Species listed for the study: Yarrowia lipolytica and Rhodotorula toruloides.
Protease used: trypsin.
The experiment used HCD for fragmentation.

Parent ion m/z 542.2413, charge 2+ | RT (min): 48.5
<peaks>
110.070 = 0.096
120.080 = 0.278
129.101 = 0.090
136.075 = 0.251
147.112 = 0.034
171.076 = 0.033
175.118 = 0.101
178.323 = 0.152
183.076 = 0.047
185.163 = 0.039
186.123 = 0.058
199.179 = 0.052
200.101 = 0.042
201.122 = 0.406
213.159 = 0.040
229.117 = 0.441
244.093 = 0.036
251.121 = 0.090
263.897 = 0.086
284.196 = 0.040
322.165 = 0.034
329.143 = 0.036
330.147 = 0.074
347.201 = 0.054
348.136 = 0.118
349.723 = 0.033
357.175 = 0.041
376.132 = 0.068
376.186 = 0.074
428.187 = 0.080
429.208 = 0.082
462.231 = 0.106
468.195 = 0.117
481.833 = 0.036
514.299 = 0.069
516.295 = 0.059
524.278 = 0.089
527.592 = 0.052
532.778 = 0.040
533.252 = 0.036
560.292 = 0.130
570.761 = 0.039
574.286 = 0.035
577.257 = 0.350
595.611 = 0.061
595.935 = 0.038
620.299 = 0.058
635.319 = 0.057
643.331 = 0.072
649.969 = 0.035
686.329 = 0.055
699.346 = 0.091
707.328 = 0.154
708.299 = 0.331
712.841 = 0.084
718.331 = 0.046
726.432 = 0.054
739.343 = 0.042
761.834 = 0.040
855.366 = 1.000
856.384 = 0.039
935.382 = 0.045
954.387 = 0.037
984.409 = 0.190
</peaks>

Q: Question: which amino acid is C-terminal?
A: Arginine (R).

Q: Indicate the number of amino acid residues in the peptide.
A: Residue count: 9.

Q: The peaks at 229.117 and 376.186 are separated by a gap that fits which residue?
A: The residue matching the gap of 147.069 is phenylalanine (F), residue mass 147.068.

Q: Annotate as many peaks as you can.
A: 175.118: y1, 347.201: y3, 462.231: y4, 577.257: y5, 708.299: y6, 855.366: y7, 428.187: y7++, 984.409: y8, 229.117: b2, 376.186: b3, 201.122: a2, 120.080: imm(F)

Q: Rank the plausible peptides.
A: VEFMDDATR
Confidence in the match: confident, 99%
Not ruled out: none

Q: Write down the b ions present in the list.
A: b2 and b3.

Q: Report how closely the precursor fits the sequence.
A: Compared with the calculated m/z (542.2424), the error amounts to -2.0 ppm.